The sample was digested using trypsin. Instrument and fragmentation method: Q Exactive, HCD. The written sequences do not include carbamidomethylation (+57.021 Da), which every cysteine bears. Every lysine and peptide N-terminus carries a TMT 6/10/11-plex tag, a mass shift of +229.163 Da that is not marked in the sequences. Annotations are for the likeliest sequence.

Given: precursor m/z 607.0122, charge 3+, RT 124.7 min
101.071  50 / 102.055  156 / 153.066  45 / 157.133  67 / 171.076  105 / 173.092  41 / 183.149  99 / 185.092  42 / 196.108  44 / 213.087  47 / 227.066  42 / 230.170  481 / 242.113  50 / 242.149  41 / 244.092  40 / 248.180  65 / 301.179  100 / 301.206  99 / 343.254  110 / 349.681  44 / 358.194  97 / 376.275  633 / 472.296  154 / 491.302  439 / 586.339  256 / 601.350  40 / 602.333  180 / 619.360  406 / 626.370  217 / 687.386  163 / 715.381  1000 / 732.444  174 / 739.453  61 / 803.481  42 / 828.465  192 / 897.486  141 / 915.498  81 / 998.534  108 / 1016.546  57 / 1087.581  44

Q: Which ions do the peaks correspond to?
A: b4 = 715.381, y1 = 376.275, cleaved tag = 230.170, y2 = 491.302, y3 = 619.360, b3 = 586.339, b5 = 828.465, y3-17 = 602.333, y4 = 732.444, a4 = 687.386, immonium E = 102.055, b2 = 472.296, b6-18 = 897.486, b1 = 343.254, b7-18 = 998.534, y3-18^2 = 301.179, b6 = 915.498, b7 = 1016.546, immonium Q = 101.071, b8 = 1087.581, y5 = 803.481, LQ internal = 242.149, TA internal = 173.092, y3-18 = 601.350, EN internal = 244.092

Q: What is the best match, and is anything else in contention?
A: LENELSTALQDK, probability 99%

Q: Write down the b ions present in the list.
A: b1, b2, b3, b4, b5, b6, b7 and b8.

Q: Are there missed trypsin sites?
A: No.

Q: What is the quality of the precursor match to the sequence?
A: The deviation from the calculated m/z of 607.0120 is +0.4 ppm.